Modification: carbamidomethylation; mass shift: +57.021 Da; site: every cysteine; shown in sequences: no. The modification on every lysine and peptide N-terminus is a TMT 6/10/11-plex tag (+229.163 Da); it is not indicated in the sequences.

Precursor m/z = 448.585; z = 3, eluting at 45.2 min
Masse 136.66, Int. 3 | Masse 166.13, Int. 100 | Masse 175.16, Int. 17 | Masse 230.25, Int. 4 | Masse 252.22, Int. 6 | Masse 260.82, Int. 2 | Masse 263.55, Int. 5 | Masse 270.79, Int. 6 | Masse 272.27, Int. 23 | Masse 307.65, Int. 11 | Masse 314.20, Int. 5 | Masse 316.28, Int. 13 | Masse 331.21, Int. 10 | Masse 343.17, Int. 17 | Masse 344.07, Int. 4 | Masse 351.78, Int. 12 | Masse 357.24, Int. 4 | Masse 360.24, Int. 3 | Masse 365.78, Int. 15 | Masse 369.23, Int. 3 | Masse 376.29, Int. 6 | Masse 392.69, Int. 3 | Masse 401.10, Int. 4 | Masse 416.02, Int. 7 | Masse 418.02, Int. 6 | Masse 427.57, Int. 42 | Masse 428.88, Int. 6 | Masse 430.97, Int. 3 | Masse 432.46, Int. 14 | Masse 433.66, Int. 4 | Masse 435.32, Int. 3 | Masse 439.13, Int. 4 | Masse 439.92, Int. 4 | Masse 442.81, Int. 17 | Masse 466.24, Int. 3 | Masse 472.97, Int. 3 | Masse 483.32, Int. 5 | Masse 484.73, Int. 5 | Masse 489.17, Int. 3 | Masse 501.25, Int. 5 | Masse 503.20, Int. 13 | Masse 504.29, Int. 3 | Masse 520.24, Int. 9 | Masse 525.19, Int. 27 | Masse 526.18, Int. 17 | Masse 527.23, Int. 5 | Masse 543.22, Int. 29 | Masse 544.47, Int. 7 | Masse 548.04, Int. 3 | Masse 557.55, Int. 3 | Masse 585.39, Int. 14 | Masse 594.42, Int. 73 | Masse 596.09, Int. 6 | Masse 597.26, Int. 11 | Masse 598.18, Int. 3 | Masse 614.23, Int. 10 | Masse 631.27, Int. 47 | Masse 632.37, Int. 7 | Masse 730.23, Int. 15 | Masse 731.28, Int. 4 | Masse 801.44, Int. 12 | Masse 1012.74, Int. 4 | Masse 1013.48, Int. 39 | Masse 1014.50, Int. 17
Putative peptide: LCQVAPDRR - 99%
Calculated monoisotopic mass: 1342.7342 Da | Protein match: WASH complex subunit 4 (PAPYR_618, A0ABQ8UUT7)
Assignments:
Masse 136.66, Int. 3 "?" | Masse 166.13, Int. 100 "y2^2+" | Masse 175.16, Int. 17 "y1" | Masse 230.25, Int. 4 "?" | Masse 252.22, Int. 6 "?" | Masse 260.82, Int. 2 "?" | Masse 263.55, Int. 5 "?" | Masse 270.79, Int. 6 "?" | Masse 272.27, Int. 23 "y4^2+" | Masse 307.65, Int. 11 "y5^2+" | Masse 314.20, Int. 5 "y2-NH3" | Masse 316.28, Int. 13 "b3^2+" | Masse 331.21, Int. 10 "y2" | Masse 343.17, Int. 17 "b1" | Masse 344.07, Int. 4 "?" | Masse 351.78, Int. 12 "?" | Masse 357.24, Int. 4 "?" | Masse 360.24, Int. 3 "?" | Masse 365.78, Int. 15 "b4^2+" | Masse 369.23, Int. 3 "?" | Masse 376.29, Int. 6 "?" | Masse 392.69, Int. 3 "?" | Masse 401.10, Int. 4 "?" | Masse 416.02, Int. 7 "?" | Masse 418.02, Int. 6 "?" | Masse 427.57, Int. 42 "?" | Masse 428.88, Int. 6 "?" | Masse 430.97, Int. 3 "?" | Masse 432.46, Int. 14 "?" | Masse 433.66, Int. 4 "?" | Masse 435.32, Int. 3 "?" | Masse 439.13, Int. 4 "?" | Masse 439.92, Int. 4 "?" | Masse 442.81, Int. 17 "precursor-H2O^3+" | Masse 466.24, Int. 3 "?" | Masse 472.97, Int. 3 "?" | Masse 483.32, Int. 5 "?" | Masse 484.73, Int. 5 "?" | Masse 489.17, Int. 3 "?" | Masse 501.25, Int. 5 "y8^2+" | Masse 503.20, Int. 13 "b2" | Masse 504.29, Int. 3 "b2 M+1" | Masse 520.24, Int. 9 "?" | Masse 525.19, Int. 27 "y4-H2O" | Masse 526.18, Int. 17 "?" | Masse 527.23, Int. 5 "?" | Masse 543.22, Int. 29 "y4" | Masse 544.47, Int. 7 "?" | Masse 548.04, Int. 3 "?" | Masse 557.55, Int. 3 "?" | Masse 585.39, Int. 14 "b8^2+" | Masse 594.42, Int. 73 "?" | Masse 596.09, Int. 6 "?" | Masse 597.26, Int. 11 "y5-NH3" | Masse 598.18, Int. 3 "y5-NH3 M+1" | Masse 614.23, Int. 10 "y5" | Masse 631.27, Int. 47 "b3" | Masse 632.37, Int. 7 "b3 M+1" | Masse 730.23, Int. 15 "b4" | Masse 731.28, Int. 4 "b4 M+1" | Masse 801.44, Int. 12 "b5" | Masse 1012.74, Int. 4 "?" | Masse 1013.48, Int. 39 "b7" | Masse 1014.50, Int. 17 "b7 M+1"

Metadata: The sample comes from Paratrimastix pyriformis. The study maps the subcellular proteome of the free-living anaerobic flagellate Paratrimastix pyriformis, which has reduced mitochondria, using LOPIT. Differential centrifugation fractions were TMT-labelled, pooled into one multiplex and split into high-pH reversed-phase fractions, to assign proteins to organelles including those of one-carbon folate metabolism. Proteolysis was carried out with trypsin. The peptide ions were fragmented by CID; the mass spectrometer was Orbitrap Fusion. Low-resolution MS/MS; allow 0.5 m/z on fragment masses.